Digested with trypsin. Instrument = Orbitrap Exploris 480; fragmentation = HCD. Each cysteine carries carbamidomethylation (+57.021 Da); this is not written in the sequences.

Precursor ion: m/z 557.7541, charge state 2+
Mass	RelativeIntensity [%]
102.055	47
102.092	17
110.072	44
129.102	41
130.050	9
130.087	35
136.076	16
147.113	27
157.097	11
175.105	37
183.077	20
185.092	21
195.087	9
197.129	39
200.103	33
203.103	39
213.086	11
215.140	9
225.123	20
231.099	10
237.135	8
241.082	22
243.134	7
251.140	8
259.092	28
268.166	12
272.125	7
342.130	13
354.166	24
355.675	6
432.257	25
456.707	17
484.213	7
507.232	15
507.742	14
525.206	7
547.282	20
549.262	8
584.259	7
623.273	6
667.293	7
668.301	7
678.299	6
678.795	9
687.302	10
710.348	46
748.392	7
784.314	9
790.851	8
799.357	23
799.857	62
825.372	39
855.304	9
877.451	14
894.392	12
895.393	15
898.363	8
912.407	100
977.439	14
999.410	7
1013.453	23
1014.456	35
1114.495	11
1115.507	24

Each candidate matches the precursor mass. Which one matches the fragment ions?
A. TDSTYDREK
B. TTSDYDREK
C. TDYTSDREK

B fits best. Matched ions (b and y): 7 for A, 11 for B and 5 for C.

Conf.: 99%
Fragment ions:
mz,ion
102.055,immonium E
129.102,y1-H2O
130.087,y1-NH3
136.076,immonium Y
147.113,y1
175.105,a2
185.092,b2-H2O
203.103,b2
272.125,b3-H2O
355.675,y5++
432.257,y3
456.707,y7++
507.232,y8++
547.282,y4
710.348,y5
825.372,y6
894.392,y7-H2O
912.407,y7
1013.453,y8
1114.495,parent